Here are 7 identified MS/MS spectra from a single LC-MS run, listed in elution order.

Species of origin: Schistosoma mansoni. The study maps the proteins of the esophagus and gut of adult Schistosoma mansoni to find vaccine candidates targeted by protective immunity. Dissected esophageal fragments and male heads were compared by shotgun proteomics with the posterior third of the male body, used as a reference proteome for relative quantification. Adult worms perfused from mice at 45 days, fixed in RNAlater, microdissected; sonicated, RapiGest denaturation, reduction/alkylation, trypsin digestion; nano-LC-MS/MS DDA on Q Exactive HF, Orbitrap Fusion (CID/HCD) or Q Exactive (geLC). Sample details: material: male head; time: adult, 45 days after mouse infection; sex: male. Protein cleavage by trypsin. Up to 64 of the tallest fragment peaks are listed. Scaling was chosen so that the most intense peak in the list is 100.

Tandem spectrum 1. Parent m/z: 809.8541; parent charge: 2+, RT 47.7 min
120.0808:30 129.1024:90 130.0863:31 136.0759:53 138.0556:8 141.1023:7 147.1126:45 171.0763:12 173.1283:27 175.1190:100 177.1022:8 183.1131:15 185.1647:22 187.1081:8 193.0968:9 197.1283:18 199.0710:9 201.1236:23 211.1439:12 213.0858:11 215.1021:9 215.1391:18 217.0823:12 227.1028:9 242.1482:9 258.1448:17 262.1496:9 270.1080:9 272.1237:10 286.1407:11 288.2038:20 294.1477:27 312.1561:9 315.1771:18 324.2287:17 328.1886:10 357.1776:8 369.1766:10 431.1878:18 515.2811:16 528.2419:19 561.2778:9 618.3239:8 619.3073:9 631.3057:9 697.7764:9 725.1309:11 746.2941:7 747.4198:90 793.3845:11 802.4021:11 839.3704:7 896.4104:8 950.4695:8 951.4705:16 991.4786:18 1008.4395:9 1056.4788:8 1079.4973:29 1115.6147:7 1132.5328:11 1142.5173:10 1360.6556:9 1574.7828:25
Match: LSEM(+15.99)SPEEATAYM(+15.99)K
How sure: 0.90
Calculated mass: 1617.6902 Da
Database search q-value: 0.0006
Protein match: Obg-like ATPase 1 (G4VSL7)
Protein positions: 269-282
Order not shown by the fragments: L1-S2, E3-M4, S5-T10, A11-Y12
Fragment annotation: y1-H2O (129.1024) | y1-NH3 (130.0863) | immonium Y (136.0759) | y1 (147.1126) | a2 (173.1283) | b2-H2O (183.1131) | b2 (201.1236) | y2 (294.1477) | b3-H2O (312.1561) | y4 (528.2419) | y10 (1142.5173)

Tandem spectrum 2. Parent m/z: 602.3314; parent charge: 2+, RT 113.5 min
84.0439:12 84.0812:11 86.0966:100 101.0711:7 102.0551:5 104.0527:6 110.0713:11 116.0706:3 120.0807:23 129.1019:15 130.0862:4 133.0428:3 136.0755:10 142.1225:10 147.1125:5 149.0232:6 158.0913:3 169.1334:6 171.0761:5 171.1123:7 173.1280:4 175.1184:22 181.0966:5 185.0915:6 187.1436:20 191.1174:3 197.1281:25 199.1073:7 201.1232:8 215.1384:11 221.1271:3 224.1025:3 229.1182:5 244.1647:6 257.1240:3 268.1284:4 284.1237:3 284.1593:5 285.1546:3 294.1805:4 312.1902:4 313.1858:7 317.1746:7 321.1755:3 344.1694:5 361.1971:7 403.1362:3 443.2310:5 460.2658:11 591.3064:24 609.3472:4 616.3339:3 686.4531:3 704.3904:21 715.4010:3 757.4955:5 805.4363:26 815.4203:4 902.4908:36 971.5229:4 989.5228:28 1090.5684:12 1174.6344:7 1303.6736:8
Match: ITSPTLMVWR
How sure: 0.99
Calculated mass: 1202.6482 Da
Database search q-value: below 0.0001
Order not shown by the fragments: none
Fragment annotation: immonium L/I (86.0966) | immonium M (104.0527) | y1-NH3 (158.0913) | int(PT-CO) (171.1123) | y1 (175.1184) | int(PT-H2O) (181.0966) | int(SP) (185.0915) | a2 (187.1436) | b2-H2O (197.1281) | int(PT) (199.1073) | b2 (215.1384) | b3-H2O (284.1593) | int(PTL-H2O) (294.1805) | int(PTL) (312.1902) | y2-NH3 (344.1694) | y2 (361.1971) | y7-NH3(2+) (443.2310) | y3 (460.2658) | y4 (591.3064) | y5 (704.3904) | y6 (805.4363) | y7 (902.4908) | y8 (989.5228) | y9 (1090.5684)

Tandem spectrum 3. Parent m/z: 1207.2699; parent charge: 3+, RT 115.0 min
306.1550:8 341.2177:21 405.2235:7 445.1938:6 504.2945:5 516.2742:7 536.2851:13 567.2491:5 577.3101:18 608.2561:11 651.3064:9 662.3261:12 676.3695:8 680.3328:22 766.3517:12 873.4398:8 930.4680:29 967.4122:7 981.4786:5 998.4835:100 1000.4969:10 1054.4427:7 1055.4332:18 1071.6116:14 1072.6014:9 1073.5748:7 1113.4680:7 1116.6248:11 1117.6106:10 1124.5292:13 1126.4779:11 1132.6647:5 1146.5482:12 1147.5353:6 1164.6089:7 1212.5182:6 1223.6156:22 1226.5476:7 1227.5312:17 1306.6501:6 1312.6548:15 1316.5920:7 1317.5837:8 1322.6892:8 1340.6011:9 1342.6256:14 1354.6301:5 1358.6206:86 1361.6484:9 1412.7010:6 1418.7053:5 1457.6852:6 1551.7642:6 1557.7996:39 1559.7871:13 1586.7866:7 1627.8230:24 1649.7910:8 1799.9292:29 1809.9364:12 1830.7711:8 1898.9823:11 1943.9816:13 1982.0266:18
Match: TAPAHVVPRPNQPGVYDVTYVPDTDGPC(+57.02)QIEVK
How sure: 0.90
Calculated mass: 3618.7777 Da
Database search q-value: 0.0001
Order not shown by the fragments: T1-V6, P8-D17, T19-Y20, P22-D23, T24-D25, P27-K33
Fragment annotation: int(PAH) (306.1550) | int(PAHV) (405.2235) | int(PAHVV) (504.2945) | b6 (577.3101) | b7 (676.3695) | y7 (873.4398) | y8 (930.4680) | y10 (1146.5482) | y12-H2O (1340.6011) | y12 (1358.6206) | y13 (1457.6852) | b17 (1799.9292) | b18 (1898.9823) | b19-H2O (1982.0266)

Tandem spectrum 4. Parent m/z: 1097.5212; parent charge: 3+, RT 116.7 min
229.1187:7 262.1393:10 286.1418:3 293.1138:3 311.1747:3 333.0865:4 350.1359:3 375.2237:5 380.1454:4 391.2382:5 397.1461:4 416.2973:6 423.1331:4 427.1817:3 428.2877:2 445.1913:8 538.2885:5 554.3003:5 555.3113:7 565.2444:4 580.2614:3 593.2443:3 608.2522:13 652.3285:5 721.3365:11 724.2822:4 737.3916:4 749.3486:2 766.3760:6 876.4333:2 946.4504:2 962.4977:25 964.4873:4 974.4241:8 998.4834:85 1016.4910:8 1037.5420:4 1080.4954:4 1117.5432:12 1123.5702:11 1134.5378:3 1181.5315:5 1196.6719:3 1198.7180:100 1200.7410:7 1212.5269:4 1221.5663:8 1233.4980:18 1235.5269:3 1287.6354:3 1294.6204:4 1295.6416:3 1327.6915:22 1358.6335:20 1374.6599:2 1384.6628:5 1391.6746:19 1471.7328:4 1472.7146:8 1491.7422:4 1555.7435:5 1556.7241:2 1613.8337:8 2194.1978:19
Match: ISTALHNLSGEYEGTYYPLTGM(+15.99)SEEDRIK
How sure: 0.90
Calculated mass: 3289.5449 Da
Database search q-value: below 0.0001
Order not shown by the fragments: I1-N7, L8-E11, Y12-G14, T15-Y17, S23-D26, R27-K29
Fragment annotation: y3 (416.2973) | b7 (737.3916) | y7 (876.4333) | y9-CH4SO (1016.4910) | y9 (1080.4954) | y10-CH4SO (1117.5432) | b11 (1123.5702) | b21(2+) (1134.5378) | y10 (1181.5315) | y21-NH3(2+) (1212.5269) | y11 (1294.6204) | y12-NH3 (1374.6599) | y12 (1391.6746) | b14 (1472.7146) | b15-H2O (1555.7435) | b15-NH3 (1556.7241)
Likely co-fragmented peptide: FC(+57.02)DGLMIHSGDPVNNYIDK/2 at m/z 1098.00, with y2 (262.1393) | y3 (375.2237) | b3 (423.1331) | y4 (538.2885) | y5 (652.3285) | b8 (974.4241) | y11 (1221.5663) | b11 (1233.4980) | y12 (1358.6335)

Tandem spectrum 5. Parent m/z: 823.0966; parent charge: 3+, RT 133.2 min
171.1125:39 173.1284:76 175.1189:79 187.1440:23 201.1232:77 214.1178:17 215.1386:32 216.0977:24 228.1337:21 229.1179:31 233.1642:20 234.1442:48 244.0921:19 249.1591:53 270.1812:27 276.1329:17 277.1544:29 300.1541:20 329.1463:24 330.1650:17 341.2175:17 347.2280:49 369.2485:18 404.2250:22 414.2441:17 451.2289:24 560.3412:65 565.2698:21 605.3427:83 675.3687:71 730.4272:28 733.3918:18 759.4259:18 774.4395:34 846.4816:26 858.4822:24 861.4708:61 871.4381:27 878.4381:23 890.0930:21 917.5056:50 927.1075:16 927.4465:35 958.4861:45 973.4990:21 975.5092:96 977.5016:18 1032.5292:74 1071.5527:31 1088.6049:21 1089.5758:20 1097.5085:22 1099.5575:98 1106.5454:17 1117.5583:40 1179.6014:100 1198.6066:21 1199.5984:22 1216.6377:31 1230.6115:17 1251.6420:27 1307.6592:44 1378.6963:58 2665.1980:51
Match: KIFQNVQDGSVYLNSVDGGVLSK
How sure: 0.99
Calculated mass: 2466.2755 Da
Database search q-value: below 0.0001
Protein match: Ras-related protein Rab-14 (C4PY91)
Protein positions: 172-194
Order not shown by the fragments: K1-V6, G9-S10, G18-V20, S22-K23
Fragment annotation: int(GGV) (214.1178) | y4-NH3(2+) (215.1386) | y2 (234.1442) | int(GVL) (270.1812) | int(VDGG) (329.1463) | y3 (347.2280) | y6 (560.3412) | y7 (675.3687) | b6 (730.4272) | y8 (774.4395) | b7 (858.4822) | y9 (861.4708) | y10-NH3 (958.4861) | b8 (973.4990) | y10 (975.5092) | y11-NH3 (1071.5527) | y11 (1088.6049) | a10 (1089.5758) | b10-H2O (1099.5575) | b10 (1117.5583) | b11-H2O (1198.6066) | b11-NH3 (1199.5984) | b11 (1216.6377) | y12 (1251.6420)

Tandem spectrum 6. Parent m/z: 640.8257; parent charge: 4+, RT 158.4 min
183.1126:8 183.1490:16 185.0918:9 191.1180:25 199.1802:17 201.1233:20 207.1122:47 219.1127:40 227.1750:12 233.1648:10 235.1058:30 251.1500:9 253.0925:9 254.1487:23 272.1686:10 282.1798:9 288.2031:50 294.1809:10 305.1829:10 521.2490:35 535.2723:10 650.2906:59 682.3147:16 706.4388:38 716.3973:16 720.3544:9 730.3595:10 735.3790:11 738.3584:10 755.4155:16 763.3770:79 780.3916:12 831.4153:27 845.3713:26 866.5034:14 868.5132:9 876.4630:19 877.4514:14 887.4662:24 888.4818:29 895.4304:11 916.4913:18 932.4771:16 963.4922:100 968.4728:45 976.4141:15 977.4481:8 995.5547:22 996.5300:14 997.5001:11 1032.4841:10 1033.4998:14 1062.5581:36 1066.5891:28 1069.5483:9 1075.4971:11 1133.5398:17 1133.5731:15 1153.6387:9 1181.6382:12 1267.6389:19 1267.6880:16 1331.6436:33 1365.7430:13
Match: YAIDRPSLIAEWLHDSM(+15.99)AGLGTK
How sure: 0.90
Calculated mass: 2559.2792 Da
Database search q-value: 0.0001
Order not shown by the fragments: Y1-A2, D4-L8, I9-E11, W12-L13, S16-L20, G21-K23
Fragment annotation: y4-NH3(2+) (201.1233) | a2 (207.1122) | b2 (235.1058) | y3 (305.1829) | y8-CH4SO (716.3973) | y20(3+) (738.3584) | y8-NH3 (763.3770) | y8 (780.3916) | y9 (895.4304) | b8 (916.4913) | y10 (1032.4841) | y12-CH4SO (1267.6389) | y12 (1331.6436)

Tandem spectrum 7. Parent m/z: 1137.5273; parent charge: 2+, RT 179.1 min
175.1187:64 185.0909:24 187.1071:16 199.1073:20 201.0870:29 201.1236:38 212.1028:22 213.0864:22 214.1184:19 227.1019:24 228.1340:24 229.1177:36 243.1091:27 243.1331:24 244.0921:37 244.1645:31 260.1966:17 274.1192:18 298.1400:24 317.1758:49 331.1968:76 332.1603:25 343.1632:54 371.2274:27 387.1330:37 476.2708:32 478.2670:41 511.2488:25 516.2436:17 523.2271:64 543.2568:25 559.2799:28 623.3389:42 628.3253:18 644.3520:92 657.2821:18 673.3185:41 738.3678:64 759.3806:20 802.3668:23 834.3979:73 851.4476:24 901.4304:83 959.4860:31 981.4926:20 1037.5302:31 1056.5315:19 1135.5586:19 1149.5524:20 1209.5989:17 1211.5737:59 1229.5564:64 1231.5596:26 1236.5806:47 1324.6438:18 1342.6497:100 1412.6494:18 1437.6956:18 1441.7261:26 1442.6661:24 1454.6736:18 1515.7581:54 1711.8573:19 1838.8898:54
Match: EAFNVFDQNGDSVIDFSEIK
How sure: 0.90
Calculated mass: 2273.0488 Da
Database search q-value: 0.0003
Protein match: Calmodulin (A0A3Q0KM81)
Protein positions: 92-111
Order not shown by the fragments: E1-A2, F3-N9, G10-V13, S17-E18, I19-K20
Fragment annotation: b2 (201.0870) | y2 (260.1966) | y3-H2O (371.2274) | y4 (476.2708) | b5-H2O (543.2568) | y5 (623.3389) | y6 (738.3678) | y7 (851.4476) | y10-NH3 (1135.5586) | y11 (1209.5989)